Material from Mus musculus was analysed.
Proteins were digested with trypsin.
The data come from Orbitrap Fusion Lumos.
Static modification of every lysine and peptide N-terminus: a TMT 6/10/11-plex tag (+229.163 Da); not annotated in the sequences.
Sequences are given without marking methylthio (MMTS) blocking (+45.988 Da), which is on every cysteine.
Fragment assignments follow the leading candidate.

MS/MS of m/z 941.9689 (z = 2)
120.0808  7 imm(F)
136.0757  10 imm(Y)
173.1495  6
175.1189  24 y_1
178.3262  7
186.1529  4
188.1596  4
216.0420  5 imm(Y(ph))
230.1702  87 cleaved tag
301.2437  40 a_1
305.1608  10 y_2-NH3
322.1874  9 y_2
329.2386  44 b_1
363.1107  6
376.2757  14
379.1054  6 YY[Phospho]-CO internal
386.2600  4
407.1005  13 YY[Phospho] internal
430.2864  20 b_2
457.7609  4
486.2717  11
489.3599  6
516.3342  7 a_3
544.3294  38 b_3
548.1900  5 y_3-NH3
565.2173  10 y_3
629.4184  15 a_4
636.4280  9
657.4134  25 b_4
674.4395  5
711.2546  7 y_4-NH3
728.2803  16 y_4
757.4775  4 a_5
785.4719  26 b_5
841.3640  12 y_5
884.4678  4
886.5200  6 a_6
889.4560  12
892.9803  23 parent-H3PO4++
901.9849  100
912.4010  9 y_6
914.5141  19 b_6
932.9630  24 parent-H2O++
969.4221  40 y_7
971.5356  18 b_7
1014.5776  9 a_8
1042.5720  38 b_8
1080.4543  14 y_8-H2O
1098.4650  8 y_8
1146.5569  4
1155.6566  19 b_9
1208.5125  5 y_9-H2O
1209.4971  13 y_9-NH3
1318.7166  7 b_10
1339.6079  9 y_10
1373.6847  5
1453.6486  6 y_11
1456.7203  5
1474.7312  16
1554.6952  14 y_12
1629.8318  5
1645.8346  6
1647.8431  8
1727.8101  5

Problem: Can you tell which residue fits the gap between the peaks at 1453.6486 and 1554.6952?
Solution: Taking the difference yields 101.0466, in agreement with threonine (T), residue mass 101.0477.

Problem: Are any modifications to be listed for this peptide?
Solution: Yes. To be listed: phosphorylation on Y11.

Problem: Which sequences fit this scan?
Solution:
1. VTNLQEGAIYY[Phospho]FR: 99%

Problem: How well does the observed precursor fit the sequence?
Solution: The calculated value is m/z 941.9687, and the resulting error is +0.2 ppm.

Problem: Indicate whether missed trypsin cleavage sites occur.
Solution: Count: 0.